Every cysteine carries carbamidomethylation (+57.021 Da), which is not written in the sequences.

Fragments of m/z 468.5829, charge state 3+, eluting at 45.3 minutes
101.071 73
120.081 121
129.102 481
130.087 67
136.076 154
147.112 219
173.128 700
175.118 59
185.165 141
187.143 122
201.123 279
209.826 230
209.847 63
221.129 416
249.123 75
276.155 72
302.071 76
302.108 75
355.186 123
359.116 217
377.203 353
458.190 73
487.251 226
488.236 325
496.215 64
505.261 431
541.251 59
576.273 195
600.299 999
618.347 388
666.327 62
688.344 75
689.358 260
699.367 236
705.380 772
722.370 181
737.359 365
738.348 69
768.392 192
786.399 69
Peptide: KLN[+0.9840]GADVSLQTEK, probability 90%
Modifications: deamidation on N3
Theoretical neutral mass: 1402.7304 Da
Share of listed intensity explained: 65%
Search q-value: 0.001
Protein: D-3-phosphoglycerate dehydrogenase (BSQ49_11115, A0A3Q8CDC4)
Species: Liquorilactobacillus hordei
Fragment ions:
600.30,b6
705.38,y6
173.13,int. SL-CO
129.10,y1-H2O
505.26,y4
618.35,y5
377.20,y3
488.24,y4-NH3
201.12,int. SL
699.37,b7
487.25,y4-H2O
147.11,y1
768.39,b8-H2O
688.34,y6-NH3
101.07,imm. Q
276.16,y2
786.40,b8
130.09,y1-NH3

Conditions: Experimental condition: organism: Liquorilactobacillus hordei; strain: TMW 1.1822; material: whole culture cells; treatment: none (single culture); time: 10 hour; medium: water kefir medium. Proteolysis: trypsin. Instrument = Q Exactive HF; fragmentation = HCD.